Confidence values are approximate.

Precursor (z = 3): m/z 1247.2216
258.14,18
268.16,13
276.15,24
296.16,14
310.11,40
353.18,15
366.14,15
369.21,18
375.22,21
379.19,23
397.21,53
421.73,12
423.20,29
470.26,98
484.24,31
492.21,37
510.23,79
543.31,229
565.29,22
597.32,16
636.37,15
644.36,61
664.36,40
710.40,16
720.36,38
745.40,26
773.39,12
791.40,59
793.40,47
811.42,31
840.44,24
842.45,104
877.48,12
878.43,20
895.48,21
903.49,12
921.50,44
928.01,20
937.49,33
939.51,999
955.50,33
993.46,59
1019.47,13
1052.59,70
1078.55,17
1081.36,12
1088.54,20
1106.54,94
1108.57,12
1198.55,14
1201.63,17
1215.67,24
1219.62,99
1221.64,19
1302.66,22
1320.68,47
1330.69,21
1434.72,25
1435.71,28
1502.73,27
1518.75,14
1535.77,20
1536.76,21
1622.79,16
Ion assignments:
- 258.14: y2-H2O
- 268.16: PAV internal
- 276.15: y2
- 296.16: PPT internal
- 310.11: b3
- 369.21: SPLA internal
- 375.22: y3
- 397.21: PPTT internal
- 421.73: y8++
- 423.20: b4
- 470.26: y9++
- 484.24: PLASD internal
- 492.21: b5-H2O
- 510.23: b5
- 543.31: y5
- 565.29: PPTTPA internal
- 597.32: PLASDI internal
- 644.36: y6
- 720.36: b7
- 745.40: y7
- 773.39: b8-H2O
- 791.40: b8
- 842.45: y8
- 878.43: b9
- 921.50: y9-H2O
- 939.51: y9
- 993.46: b10
- 1052.59: y10
- 1078.55: a11
- 1088.54: b11-H2O
- 1106.54: b11
- 1219.62: b12
- 1302.66: b13-H2O
- 1320.68: b13
- 1330.69: y12
- 1434.72: b14
- 1435.71: b14 isotope
- 1502.73: y14
- 1535.77: b15
- 1622.79: b16
Suggested sequence: GHDLSPLASDILTNTSGS[+79.9663]M[+15.9949]DEGDDYLPPTTPAVEK, probability 80%; alternatively GHDLSPLASDILTNTS[+79.9663]GSM[+15.9949]DEGDDYLPPTTPAVEK, probability 15%
The doubt is over which residue is modified.
Protein: Microtubule-associated protein 2 (Map2, P15146)
Location: 724-758
Protein's organism: Rattus norvegicus
Measured neutral mass: 3738.643 Da

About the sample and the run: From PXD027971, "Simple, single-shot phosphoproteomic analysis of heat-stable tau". Species listed for the study: Macaca mulatta and Rattus norvegicus. Digestion enzyme: trypsin. Instrument: Q Exactive.